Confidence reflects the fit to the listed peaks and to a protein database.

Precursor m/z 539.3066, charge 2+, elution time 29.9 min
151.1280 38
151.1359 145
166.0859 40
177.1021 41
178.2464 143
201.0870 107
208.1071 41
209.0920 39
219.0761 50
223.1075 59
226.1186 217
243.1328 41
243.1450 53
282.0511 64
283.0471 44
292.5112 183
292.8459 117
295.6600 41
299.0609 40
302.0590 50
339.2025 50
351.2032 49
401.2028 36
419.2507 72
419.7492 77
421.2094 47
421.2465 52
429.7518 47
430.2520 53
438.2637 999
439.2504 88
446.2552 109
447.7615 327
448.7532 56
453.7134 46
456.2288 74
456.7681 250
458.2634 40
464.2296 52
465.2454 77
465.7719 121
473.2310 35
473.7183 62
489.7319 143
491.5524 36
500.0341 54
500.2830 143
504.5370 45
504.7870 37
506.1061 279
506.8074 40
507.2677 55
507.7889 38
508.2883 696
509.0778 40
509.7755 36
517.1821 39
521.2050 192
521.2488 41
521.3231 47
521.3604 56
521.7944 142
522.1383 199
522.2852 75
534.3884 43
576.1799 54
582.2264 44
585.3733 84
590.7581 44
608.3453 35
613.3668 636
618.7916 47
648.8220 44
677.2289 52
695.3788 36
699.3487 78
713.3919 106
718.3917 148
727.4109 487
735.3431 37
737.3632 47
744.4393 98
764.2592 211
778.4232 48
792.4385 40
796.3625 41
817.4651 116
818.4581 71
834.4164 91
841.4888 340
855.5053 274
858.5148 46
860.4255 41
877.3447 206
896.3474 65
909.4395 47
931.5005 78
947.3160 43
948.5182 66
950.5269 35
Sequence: RETLINKGF, confident
Modifications: none
Elemental formula: C48H80N14O14
Mass error: +0.7 ppm
Matched intensity: 24%
Bond coverage: 5 of 8
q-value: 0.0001
Organism: Homo sapiens
Neutral mass: 1076.599 Da
Fragment ions: 166.0859 y1 | 223.1075 y2 | 351.2032 y3 | 419.2507 b7-H2O++ | 419.7492 b7-H2O++ isotope | 447.7615 b8-H2O++ | 456.7681 b8++ | 465.2454 y4 | 500.2830 b4 | 585.3733 a5 | 613.3668 b5 | 727.4109 b6 | 855.5053 b7

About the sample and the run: The sample originates from Homo sapiens. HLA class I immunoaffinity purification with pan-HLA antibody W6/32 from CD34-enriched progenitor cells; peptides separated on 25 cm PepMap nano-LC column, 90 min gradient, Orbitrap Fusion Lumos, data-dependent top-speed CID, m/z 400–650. Sample conditions: material: CD34-enriched hematopoietic progenitor cells from mobilized blood; clinical group: benign (no hematological malignancy); extract: HLA class I peptides (W6/32 immunoaffinity); method: nano-LC-MS/MS, Orbitrap Fusion Lumos, CID, positive. No enzymatic digestion preceded the measurement of these peptides. The data were collected using CID fragmentation.